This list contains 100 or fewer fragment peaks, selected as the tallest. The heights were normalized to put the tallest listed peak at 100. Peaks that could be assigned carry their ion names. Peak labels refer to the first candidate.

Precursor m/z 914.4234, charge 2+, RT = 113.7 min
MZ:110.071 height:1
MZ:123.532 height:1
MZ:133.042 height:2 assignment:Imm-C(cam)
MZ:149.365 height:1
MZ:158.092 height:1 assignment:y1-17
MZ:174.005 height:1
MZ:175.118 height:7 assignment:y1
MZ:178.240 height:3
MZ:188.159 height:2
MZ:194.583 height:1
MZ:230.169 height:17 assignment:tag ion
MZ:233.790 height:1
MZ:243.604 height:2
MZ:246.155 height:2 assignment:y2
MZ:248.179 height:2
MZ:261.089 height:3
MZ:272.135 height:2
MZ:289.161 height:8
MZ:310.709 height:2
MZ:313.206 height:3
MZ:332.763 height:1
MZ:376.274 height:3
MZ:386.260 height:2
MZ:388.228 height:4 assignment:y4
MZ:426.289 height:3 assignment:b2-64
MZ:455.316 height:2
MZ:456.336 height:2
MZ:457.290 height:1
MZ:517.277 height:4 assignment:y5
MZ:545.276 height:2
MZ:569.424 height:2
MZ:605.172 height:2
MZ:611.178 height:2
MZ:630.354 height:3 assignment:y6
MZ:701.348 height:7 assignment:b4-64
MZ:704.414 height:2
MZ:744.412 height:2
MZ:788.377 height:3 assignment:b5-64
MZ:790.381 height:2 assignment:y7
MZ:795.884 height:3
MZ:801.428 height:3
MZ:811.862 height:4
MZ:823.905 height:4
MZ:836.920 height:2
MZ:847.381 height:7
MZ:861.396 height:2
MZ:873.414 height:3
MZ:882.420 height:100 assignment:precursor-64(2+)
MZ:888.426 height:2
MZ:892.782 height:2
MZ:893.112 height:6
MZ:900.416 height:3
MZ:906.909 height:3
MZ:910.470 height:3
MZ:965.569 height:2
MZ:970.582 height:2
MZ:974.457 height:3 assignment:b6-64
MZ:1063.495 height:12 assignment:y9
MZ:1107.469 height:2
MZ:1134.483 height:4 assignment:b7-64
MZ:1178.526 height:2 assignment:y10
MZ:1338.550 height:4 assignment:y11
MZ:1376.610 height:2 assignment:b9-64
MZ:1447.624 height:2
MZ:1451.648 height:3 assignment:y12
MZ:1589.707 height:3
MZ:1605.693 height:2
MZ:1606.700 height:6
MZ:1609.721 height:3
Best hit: [TMT6plex]-M[Oxidation]LC[Carbamidomethyl]DSWC[Carbamidomethyl]IEAAAR
Estimated confidence: 0.90
Modifications: a TMT 6/10/11-plex tag on the N-terminus, oxidation on M1, carbamidomethylation on C3 and carbamidomethylation on C7
Formula: C73[13C]4H123N20[15N]O24S3
Calculated monoisotopic mass: 1826.8317 Da
Precursor error: +0.3 ppm
Share of listed intensity explained: 60%
Source protein: Very long-chain specific acyl-CoA dehydrogenase, mitochondrial (ACADVL, A0ABI7XNW4)
Precursor neutral mass: 1826.832 Da

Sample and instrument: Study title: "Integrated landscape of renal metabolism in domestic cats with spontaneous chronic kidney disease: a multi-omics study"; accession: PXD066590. Material from Felis catus was analysed. The sample: material: kidney cortex. The proteins were cleaved with trypsin. Source instrument: Orbitrap Fusion Lumos.